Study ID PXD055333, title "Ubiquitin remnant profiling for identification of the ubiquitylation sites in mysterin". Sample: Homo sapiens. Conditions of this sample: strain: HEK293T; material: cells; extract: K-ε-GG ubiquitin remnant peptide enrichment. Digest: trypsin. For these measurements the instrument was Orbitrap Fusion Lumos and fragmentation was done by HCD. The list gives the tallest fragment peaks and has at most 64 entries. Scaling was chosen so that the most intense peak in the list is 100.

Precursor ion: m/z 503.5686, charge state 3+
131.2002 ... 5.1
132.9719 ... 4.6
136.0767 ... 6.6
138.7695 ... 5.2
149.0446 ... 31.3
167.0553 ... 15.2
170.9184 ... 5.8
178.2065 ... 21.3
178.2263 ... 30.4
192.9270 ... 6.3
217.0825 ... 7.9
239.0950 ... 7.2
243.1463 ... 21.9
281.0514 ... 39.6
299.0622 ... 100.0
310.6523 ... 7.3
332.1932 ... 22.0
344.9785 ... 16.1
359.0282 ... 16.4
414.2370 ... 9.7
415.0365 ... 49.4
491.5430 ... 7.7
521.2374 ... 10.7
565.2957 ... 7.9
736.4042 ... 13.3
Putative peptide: ESESVDK[+114.0429]VMDQK (weak, 45%); alternatively ESESVDKVMDQK[+114.0429] (weak, 45%)
The peaks do not settle the modification site.
Species: Homo sapiens
Peak annotations under the best match:
131.2002 ... 5.1 = unassigned
132.9719 ... 4.6 = unassigned
136.0767 ... 6.6 = unassigned
138.7695 ... 5.2 = unassigned
149.0446 ... 31.3 = unassigned
167.0553 ... 15.2 = unassigned
170.9184 ... 5.8 = unassigned
178.2065 ... 21.3 = unassigned
178.2263 ... 30.4 = unassigned
192.9270 ... 6.3 = unassigned
217.0825 ... 7.9 = b2
239.0950 ... 7.2 = unassigned
243.1463 ... 21.9 = unassigned
281.0514 ... 39.6 = unassigned
299.0622 ... 100.0 = unassigned
310.6523 ... 7.3 = y5++
332.1932 ... 22.0 = unassigned
344.9785 ... 16.1 = unassigned
359.0282 ... 16.4 = unassigned
414.2370 ... 9.7 = unassigned
415.0365 ... 49.4 = unassigned
491.5430 ... 7.7 = unassigned
521.2374 ... 10.7 = y4
565.2957 ... 7.9 = unassigned
736.4042 ... 13.3 = unassigned